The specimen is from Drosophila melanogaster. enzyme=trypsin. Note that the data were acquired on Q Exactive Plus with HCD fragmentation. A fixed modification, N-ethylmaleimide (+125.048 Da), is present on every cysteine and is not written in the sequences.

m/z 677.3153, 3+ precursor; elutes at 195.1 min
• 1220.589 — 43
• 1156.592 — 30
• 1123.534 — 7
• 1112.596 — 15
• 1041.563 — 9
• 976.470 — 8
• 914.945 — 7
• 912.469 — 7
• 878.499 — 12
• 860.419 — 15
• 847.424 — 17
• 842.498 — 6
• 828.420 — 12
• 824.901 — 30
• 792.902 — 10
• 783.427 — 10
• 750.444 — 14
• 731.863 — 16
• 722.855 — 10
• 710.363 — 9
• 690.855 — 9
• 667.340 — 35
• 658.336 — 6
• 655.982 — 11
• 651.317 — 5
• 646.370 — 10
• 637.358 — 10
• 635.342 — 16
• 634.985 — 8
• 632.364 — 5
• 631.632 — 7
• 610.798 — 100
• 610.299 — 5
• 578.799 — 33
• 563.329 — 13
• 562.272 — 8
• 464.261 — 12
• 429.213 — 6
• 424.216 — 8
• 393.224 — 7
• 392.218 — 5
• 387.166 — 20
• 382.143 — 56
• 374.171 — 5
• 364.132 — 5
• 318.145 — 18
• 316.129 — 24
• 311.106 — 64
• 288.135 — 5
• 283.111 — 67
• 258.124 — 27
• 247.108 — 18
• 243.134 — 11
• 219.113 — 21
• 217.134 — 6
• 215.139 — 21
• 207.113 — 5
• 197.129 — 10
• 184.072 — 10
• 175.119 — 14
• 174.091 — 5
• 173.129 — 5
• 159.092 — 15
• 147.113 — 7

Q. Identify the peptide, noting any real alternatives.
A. M(+15.99)YAWELPFEHM(+15.99)VAFAR
Assignment confidence: confident, 99%

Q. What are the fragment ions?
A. 159.09 is imm W | 175.12 is y1 | 215.14 is int EL-CO | 219.11 is int AF | 243.13 is int EL | 247.11 is b2-CH4SO | 258.12 is int AW | 283.11 is a2 | 288.14 is int WE-CO | 311.11 is b2 | 316.13 is int WE | 318.15 is b3-CH4SO | 364.13 is b3-H2O | 374.17 is int PFE | 382.14 is b3 | 387.17 is int AWE | 392.22 is y7-CH4SO^2 | 393.22 is y3 | 424.22 is y7^2 | 429.21 is int WEL | 464.26 is y4 | 562.27 is y9^2 | 563.33 is y5 | 578.80 is y10-CH4SO^2 | 610.80 is y10^2 | 635.34 is y11-CH4SO^2 | 646.37 is y6-CH4SO | 655.98 is precursor-CH4SO^3 | 658.34 is y11-H2O^2 | 667.34 is y11^2 | 710.36 is y6 | 722.86 is y12-H2O^2 | 731.86 is y12^2 | 783.43 is y7-CH4SO | 792.90 is y13-CH4SO^2 | 824.90 is y13^2 | 828.42 is y14-CH4SO^2 | 847.42 is y7 | 860.42 is y14^2 | 912.47 is y8-CH4SO | 976.47 is y8 | 1123.53 is y9 | 1156.59 is y10-CH4SO | 1220.59 is y10

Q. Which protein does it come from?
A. RE10805p (CG7627-RA, B3DN70), residues 283 to 298 (not unique: other genes encoding it, 1).